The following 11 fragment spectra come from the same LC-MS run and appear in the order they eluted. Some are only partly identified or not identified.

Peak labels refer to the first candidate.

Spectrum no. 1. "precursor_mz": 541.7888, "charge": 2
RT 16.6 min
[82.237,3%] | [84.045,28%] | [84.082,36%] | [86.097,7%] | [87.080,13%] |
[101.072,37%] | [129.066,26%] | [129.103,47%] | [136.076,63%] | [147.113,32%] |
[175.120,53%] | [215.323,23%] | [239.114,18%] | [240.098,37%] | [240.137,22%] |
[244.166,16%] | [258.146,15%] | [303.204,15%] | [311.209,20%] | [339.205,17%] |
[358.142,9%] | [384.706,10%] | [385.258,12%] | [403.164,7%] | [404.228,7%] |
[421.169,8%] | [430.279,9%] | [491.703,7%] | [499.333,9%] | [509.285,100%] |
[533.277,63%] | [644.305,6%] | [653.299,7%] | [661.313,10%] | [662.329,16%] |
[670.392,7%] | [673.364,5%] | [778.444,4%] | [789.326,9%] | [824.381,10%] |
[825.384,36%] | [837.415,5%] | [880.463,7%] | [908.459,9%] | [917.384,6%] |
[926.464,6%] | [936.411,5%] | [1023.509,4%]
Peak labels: y1 +R at 175.120; y4 +ALA at 430.279; y8 at 926.464; b5 at 653.299; b7 +AL at 837.415; b8 +A at 908.459; a8 at 880.463; p-NH3++ at 533.277; Imm-E-H2O at 84.045; Imm-L/I at 86.097
Putative peptide: RETHEALAR (probable, 90%)
Matched intensity: 21% | Precursor neutral mass: 1081.563 Da | Residues the ladder does not order: E2-E5, A6-L7

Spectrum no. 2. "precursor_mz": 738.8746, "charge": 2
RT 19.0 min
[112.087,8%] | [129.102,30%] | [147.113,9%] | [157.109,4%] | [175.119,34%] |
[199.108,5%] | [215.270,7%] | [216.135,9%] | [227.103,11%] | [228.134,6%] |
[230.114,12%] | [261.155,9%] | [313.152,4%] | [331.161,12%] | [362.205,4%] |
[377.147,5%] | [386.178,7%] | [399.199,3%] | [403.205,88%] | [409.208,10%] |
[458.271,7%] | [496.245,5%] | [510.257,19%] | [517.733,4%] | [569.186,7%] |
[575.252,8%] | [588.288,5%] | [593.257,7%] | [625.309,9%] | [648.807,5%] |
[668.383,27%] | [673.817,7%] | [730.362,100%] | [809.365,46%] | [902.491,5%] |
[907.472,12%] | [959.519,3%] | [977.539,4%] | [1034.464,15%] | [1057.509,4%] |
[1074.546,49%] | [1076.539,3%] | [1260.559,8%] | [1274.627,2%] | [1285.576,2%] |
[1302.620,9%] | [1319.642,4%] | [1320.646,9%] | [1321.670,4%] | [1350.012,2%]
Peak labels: y1 +R at 175.119; y3 +NN at 403.205; y5 +GD at 575.252; y7 +PH at 809.365; y11++ at 625.309; b2 +LN at 228.134; b4 +GN at 399.199; b6 +LR at 668.383; b8 +PH at 902.491; b9 +G at 959.519; b10 +D at 1074.546; b12 +NN at 1302.620; y1-H2O at 157.109; y3-NH3 at 386.178; y10-NH3++ at 588.288; y12-NH3++ at 673.817; b10-NH3 at 1057.509; a12 at 1274.627; p-NH3++ at 730.362; Imm-R-NH3 at 112.087
Putative peptide: LNGNLRPHGDNNR (confident, 99%)
Matched intensity: 63% | Precursor neutral mass: 1475.735 Da | Residues the ladder does not order: L1-N2, G3-N4, L5-R6, P7-H8

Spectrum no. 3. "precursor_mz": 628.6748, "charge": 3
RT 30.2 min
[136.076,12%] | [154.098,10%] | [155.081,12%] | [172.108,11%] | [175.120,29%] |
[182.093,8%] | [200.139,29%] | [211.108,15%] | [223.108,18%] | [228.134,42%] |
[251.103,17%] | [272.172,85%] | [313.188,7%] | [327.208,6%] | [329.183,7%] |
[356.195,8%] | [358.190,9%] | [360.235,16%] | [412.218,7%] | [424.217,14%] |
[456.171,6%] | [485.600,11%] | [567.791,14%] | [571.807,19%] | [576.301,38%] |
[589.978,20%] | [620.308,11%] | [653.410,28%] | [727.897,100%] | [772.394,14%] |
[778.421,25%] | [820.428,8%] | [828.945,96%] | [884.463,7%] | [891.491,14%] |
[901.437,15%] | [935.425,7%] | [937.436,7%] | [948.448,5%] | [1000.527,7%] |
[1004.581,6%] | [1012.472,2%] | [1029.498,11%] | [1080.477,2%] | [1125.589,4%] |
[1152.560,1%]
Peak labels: y1 +R at 175.120; y10++ at 571.807; y13++ +PSK at 727.897; y14++ +T at 778.421; y15++ +T at 828.945; b2 +VQ at 228.134; b3 +T at 329.183; y10-NH3 at 1125.589; y15-NH3++ at 820.428; y16-NH3++ at 884.463; b2-NH3 at 211.108; b4-H2O at 412.218; a2 at 200.139; internal PG at 155.081; internal PSK at 313.188
Putative peptide: VQTTPSKPGGDRFIPQR (probable, 90%)
Matched intensity: 49% | Precursor neutral mass: 1883.003 Da | Residues the ladder does not order: V1-Q2, P5-K7, P8-Q16
Further peaks fit a co-eluting peptide: NLQEGQVTDPR (2+), giving y2 at 272.172; b3 at 356.195; y7 at 772.394; y8 at 901.437; y9 at 1029.498

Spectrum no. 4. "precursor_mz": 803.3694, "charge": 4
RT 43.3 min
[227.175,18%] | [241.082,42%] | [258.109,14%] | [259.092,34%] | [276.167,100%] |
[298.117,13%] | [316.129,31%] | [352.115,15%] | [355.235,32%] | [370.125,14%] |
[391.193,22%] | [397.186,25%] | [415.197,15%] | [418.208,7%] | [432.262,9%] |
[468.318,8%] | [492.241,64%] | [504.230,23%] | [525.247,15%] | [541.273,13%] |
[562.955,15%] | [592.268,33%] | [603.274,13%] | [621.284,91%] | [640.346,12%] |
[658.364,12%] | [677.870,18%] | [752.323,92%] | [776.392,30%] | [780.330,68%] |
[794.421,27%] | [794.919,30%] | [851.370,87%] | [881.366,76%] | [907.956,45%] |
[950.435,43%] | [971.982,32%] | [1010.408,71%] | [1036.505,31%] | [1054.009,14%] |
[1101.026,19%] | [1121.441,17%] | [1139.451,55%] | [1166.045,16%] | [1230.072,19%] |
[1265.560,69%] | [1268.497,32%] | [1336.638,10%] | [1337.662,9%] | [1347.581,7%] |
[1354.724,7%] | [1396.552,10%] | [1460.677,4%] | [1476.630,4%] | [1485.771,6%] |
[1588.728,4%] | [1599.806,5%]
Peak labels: y2 +TR at 276.167; y3 +D at 391.193; y4 +T at 492.241; y5 +E at 621.284; y6 +M at 752.323; y7 +E at 881.366; y8 +E at 1010.408; y9 +E at 1139.451; y10 +E at 1268.497; y11 +Q at 1396.552; b2 +IL at 227.175; b3 +Q at 355.235; b4 +L at 468.318; b11 at 1354.724; b11++ at 677.870; b12 +M at 1485.771; b13 +N at 1599.806; b14+++ +S at 562.955; b15++ +Q at 907.956; b16++ +Q at 971.982; b17++ +E at 1036.505; b18++ +E at 1101.026; b20++ +EE at 1230.072; y5-H2O at 603.274; y9-H2O at 1121.441; internal EE-H2O at 241.082; internal QE at 258.109; internal EE at 259.092
Putative peptide: ILQLKESRQEEMNSQQEEEEMETDTR (confident, 99%)
Matched intensity: 60% | Precursor neutral mass: 3209.448 Da | Residues the ladder does not order: K5-E11, T25-R26

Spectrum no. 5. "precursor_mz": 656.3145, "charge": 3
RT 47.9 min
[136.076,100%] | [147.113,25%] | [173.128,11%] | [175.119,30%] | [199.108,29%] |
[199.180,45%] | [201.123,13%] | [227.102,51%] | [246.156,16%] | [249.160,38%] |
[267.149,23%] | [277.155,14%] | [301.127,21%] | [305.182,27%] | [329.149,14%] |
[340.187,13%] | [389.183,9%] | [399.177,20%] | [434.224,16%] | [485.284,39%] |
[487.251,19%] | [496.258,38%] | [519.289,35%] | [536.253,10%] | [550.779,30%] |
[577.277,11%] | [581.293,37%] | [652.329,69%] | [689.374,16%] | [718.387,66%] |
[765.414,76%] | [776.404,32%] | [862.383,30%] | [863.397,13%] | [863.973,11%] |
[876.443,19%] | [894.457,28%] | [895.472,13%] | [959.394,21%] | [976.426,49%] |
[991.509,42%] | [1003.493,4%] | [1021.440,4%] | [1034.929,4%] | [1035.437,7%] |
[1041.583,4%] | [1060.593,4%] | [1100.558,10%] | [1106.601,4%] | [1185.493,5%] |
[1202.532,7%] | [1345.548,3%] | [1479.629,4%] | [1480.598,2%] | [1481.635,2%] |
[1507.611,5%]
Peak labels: y1 +K at 147.113; y3 +SA at 305.182; y4 +E at 434.224; y5 +F at 581.293; y6 +A at 652.329; y7 +L at 765.414; y8 +E at 894.457; y9 +P at 991.509; y9++ at 496.258; b2 +YL at 277.155; b4 +YH at 577.277; b7 +GNN at 862.383; b8 +N at 976.426; b10 +PE at 1202.532; y2-NH3 at 201.123; y8-H2O at 876.443; y9-H2O++ at 487.251; b8-NH3 at 959.394; b10-NH3 at 1185.493; a2 at 249.160; internal PE-CO at 199.108; internal PE at 227.102; internal YH at 301.127; internal PEL at 340.187; Imm-Y at 136.076
Putative peptide: YLYHGNNNPELAFESAK (confident, 99%)
Matched intensity: 62% | Precursor neutral mass: 1965.922 Da | Residues the ladder does not order: Y1-L2, Y3-H4, G5-N7, S15-A16

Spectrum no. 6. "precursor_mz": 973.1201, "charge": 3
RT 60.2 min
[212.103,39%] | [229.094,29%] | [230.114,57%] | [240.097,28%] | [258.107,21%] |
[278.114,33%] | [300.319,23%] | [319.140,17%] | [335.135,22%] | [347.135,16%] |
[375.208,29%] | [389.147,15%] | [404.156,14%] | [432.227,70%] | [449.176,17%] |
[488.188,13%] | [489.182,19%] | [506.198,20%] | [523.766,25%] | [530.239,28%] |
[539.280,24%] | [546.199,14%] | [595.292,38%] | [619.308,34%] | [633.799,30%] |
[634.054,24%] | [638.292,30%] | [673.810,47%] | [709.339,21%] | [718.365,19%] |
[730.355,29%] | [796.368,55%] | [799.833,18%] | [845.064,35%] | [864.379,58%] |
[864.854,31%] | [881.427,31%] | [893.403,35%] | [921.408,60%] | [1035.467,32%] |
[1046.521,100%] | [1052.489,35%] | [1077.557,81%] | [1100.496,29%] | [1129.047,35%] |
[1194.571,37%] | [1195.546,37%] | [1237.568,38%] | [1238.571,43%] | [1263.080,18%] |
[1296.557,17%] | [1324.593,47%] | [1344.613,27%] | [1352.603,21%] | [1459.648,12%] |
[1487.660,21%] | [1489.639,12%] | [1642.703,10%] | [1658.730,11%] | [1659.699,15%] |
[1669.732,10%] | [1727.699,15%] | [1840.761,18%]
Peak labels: y6 at 619.308; y7 +V at 718.365; y8 +Y at 881.427; y10 +PV at 1077.557; y10++ at 539.280; y20++ at 1129.047; y21++ +M at 1194.571; y22++ +H at 1263.080; y23++ +Y at 1344.613; b2 +TQ at 230.114; b4 +YH at 530.239; b13++ at 799.833; b14 +E at 1727.699; b15 +L at 1840.761; b18++ +PVY at 1100.496; y13-NH3++ at 709.339; b2-H2O at 212.103; b8-NH3++ at 506.198
Putative peptide: TQYHMGYFRDSPDELPVYVGTNEAK (probable, 90%)
Matched intensity: 29% | Precursor neutral mass: 2916.338 Da | Residues the ladder does not order: T1-Q2, G6-D13, P16-V17, G20-K25

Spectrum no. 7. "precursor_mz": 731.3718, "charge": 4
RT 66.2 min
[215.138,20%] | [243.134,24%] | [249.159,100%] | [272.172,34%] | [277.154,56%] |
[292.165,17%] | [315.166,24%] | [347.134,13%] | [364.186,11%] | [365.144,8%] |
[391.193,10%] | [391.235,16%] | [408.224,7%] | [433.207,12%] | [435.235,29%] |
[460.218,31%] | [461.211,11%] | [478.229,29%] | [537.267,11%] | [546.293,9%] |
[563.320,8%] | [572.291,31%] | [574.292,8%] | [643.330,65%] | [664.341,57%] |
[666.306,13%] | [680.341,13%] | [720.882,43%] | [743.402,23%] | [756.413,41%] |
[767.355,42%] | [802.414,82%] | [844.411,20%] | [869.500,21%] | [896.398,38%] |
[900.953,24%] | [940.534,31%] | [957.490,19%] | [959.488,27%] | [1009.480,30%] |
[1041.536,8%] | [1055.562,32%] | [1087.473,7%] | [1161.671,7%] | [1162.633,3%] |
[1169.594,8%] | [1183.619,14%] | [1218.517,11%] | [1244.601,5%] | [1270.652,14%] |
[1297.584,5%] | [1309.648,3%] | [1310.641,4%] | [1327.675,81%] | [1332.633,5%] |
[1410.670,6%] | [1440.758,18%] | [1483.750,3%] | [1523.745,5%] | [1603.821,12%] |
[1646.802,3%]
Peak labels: y3 +NFK at 408.224; y4 +E at 537.267; y5 +E at 666.306; y6 +T at 767.355; y7 +E at 896.398; y8 +L at 1009.480; b2 +YK at 292.165; b3 +V at 391.235; b11 at 1244.601; b15++ at 844.411; b16++ +L at 900.953; b17++ +I at 957.490; y2-NH3 at 277.154; y3-NH3 at 391.193; b13-H2O at 1483.750
Putative peptide: YKVPQTEEPTAKEADLILETEENFK (probable, 90%)
Matched intensity: 23% | Precursor neutral mass: 2921.458 Da | Residues the ladder does not order: Y1-K2, P4-A11, K12-D15, N23-K25
Further peaks fit a co-eluting peptide: IYNSIYIGSQDALIAHYPR (3+), giving y2 at 272.172; y3 at 435.235; b4 at 478.229; y4 at 572.291; y5 at 643.330; y6 at 756.413; y7 at 869.500; y8 at 940.534; y9 at 1055.562; y10 at 1183.619; y11 at 1270.652; y12 at 1327.675; y13 at 1440.758; y14 at 1603.821

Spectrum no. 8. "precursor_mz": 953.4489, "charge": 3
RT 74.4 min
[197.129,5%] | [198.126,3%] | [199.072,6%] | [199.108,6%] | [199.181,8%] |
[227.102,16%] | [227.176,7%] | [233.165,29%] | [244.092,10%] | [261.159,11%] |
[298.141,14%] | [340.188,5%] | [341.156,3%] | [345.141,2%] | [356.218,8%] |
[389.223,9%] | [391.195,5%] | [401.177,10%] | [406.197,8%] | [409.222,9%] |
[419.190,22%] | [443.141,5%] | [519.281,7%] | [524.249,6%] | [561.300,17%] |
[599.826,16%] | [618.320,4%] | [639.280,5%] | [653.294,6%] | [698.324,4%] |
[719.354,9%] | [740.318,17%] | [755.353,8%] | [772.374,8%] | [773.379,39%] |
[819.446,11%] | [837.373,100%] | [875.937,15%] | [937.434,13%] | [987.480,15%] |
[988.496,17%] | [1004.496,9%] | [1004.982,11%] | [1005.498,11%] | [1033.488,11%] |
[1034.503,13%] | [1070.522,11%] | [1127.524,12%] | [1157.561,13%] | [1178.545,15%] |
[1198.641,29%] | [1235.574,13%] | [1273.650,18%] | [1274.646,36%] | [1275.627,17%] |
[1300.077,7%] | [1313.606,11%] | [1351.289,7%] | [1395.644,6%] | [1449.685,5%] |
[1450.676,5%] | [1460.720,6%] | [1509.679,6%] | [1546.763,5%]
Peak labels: y3 +SER at 391.195; y5 +GI at 561.300; y7 +PD at 773.379; y9 +SK at 988.496; y11 +PI at 1198.641; y11++ at 599.826; y15 at 1546.763; y17++ +GF at 875.937; y19++ +EQ at 1004.496; y21++ +DM at 1127.524; y23++ +DT at 1235.574; b2 +FL at 261.159; b3 +Q at 389.223; a2 at 233.165; internal QDT at 345.141
Putative peptide: FLQDTDMEQGFSGGFPISKPDGISER (probable, 90%)
Matched intensity: 29% | Precursor neutral mass: 2857.325 Da | Residues the ladder does not order: F1-L2, D4-T5, D6-M7, E8-Q9, G10-F11, S12-F15, P16-I17, S18-K19, P20-D21, G22-I23, S24-R26

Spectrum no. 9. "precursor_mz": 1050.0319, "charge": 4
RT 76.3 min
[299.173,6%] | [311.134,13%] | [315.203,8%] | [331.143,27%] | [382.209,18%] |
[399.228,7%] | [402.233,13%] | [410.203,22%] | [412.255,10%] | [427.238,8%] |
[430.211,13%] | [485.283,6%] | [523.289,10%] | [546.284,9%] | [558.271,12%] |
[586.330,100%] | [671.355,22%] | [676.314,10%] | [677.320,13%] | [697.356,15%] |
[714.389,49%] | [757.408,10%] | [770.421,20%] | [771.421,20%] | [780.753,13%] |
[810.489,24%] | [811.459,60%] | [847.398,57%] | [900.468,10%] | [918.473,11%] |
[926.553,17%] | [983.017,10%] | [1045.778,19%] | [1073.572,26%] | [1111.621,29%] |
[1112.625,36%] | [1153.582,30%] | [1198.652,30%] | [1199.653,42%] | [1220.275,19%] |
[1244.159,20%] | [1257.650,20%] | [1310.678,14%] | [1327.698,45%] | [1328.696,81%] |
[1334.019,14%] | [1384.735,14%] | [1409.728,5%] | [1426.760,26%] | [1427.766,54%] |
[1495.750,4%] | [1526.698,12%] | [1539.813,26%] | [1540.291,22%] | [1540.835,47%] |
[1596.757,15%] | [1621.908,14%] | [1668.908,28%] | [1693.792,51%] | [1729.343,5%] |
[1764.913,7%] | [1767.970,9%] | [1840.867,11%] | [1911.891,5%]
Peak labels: y3 +PAK at 315.203; y4 +S at 402.233; y14 at 1596.757; y15 +P at 1693.792; y15++ at 847.398; y16 +F at 1840.867; y17 +A at 1911.891; y32++ at 1729.343; y35+++ +ISL at 1257.650; b5 at 427.238; b4-NH3 at 311.134; b5-NH3 at 410.203; b6-NH3 at 523.289; b25-NH3++ at 1244.159; p-NH3++++ at 1045.778
Putative peptide: QAAGVISLPVGGNKDKENTGVLHAFPPCEFSQQFLDSPAK (possible, 60%); alternatively another sequence or form (possible, 40%)
Precursor neutral mass: 4196.098 Da

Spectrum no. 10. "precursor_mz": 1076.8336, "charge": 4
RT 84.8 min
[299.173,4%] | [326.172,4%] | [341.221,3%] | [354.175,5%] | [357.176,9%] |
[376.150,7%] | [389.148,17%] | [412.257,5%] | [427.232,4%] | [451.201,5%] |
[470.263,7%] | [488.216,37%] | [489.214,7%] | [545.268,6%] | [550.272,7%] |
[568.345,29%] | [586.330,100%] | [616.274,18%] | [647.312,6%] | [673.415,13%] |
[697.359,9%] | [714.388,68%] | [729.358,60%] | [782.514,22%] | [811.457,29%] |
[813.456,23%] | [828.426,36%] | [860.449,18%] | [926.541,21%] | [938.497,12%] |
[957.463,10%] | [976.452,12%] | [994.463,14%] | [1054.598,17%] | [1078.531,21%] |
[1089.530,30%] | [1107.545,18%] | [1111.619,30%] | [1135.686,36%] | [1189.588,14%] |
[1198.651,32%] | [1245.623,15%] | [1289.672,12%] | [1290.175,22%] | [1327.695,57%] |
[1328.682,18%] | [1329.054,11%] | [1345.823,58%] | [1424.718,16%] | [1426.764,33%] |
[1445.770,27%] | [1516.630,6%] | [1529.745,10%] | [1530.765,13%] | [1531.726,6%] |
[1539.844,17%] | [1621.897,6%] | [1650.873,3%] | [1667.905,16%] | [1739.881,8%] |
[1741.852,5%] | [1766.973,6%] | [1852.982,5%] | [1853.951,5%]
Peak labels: y7 at 782.514; y11 at 1135.686; y11++ at 568.345; y13 +PL at 1345.823; y13++ at 673.415; b4 at 451.201; b5 +V at 550.272; b9 at 994.463; b10 +I at 1107.545; b14 at 1529.745; b23++ at 1245.623; b9-H2O at 976.452; b9-NH3++ at 489.214; b10-H2O at 1089.530; b10-H2O++ at 545.268; internal LPD at 326.172; internal NIL at 341.221; internal PGAQ at 354.175; internal IQD at 357.176; internal LIQD at 470.263
Putative peptide: NAQHVEVESIPLPDMPHAPSNILIQDIPLPGAQPPSILKK (probable, 90%)
Matched intensity: 26% | Precursor neutral mass: 4303.305 Da | Residues the ladder does not order: N1-H4, E6-S9, P11-D14, M15-L23, I24-I27, P28-L29, P30-Q33, P34-K40

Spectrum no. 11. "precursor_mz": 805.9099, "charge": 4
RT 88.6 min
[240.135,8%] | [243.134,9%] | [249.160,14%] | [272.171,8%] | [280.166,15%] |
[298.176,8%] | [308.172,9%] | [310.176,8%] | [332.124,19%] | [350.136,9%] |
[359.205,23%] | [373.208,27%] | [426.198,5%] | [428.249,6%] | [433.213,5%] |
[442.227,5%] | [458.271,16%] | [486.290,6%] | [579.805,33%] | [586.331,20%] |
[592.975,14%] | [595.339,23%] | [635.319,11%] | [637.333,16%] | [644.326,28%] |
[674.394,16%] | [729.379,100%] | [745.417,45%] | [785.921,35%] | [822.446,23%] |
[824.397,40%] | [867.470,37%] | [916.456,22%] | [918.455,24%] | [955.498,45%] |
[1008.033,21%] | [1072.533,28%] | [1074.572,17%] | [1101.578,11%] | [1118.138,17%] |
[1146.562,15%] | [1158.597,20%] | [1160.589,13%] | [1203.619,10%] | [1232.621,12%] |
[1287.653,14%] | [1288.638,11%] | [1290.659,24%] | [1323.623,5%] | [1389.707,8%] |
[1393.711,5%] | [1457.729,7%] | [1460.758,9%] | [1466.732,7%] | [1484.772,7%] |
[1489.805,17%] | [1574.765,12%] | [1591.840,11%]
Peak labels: y3 +PEK at 373.208; y4 +L at 486.290; y9 at 1074.572; y10 +E at 1203.619; y11 +S at 1290.659; y12 +V at 1389.707; y13 +A at 1460.758; y18++ at 1008.033; b3 +IGH at 308.172; b15++ at 824.397; b17++ +LA at 916.456; b18+++ +V at 644.326; y11-NH3++ at 637.333; internal IVDN at 442.227
Putative peptide: IGHTGMETEHIVDNILAVSEMLSEKLPEK (probable, 90%)
Matched intensity: 23% | Precursor neutral mass: 3219.610 Da | Residues the ladder does not order: I1-H3, T4-I11, V12-I15, M21-K25, P27-K29

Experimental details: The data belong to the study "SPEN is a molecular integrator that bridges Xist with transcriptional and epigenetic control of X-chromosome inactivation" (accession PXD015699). This one is from Mus musculus. Proteolysis: trypsin. The mass spectrometer used was Q Exactive HF-X, with HCD as the fragmentation method.